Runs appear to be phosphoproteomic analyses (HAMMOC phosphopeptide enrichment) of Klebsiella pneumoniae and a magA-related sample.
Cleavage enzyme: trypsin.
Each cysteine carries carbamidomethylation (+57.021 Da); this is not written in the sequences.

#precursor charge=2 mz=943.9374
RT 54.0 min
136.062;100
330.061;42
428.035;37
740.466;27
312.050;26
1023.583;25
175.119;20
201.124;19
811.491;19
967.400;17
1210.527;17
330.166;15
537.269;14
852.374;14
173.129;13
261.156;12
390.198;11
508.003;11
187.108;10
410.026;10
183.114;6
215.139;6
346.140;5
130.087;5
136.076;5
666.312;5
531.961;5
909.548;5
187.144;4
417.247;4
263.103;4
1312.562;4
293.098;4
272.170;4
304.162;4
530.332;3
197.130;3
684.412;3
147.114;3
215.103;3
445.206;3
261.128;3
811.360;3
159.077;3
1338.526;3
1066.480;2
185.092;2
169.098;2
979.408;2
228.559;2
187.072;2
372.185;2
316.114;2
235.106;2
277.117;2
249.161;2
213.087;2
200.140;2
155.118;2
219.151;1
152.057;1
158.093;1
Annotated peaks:
b(2): 201.124
y(9): 967.400
y(12): 1210.527
TID internal: 330.166
y(5): 537.269
y(8): 852.374
a(2): 173.129
y(3): 261.156
y(4): 390.198
y(2)-NH3: 187.108
b(2)-H2O: 183.114
y(1)-NH3: 130.087
y(6): 666.312
y(1): 147.114
y(10): 1066.480
y(4)-H2O: 372.185
GEE internal: 316.114
Sequence: VTIDFTGSVDGEEFEGGK 99%
Molecular formula: C82H123N19O32 | Monoisotopic mass: 1885.8582 Da | Precursor error: +1.1 ppm | Matched intensity: 28% | Order taken from the database: V1-T2, I3-T6, G7-S8, G11-E12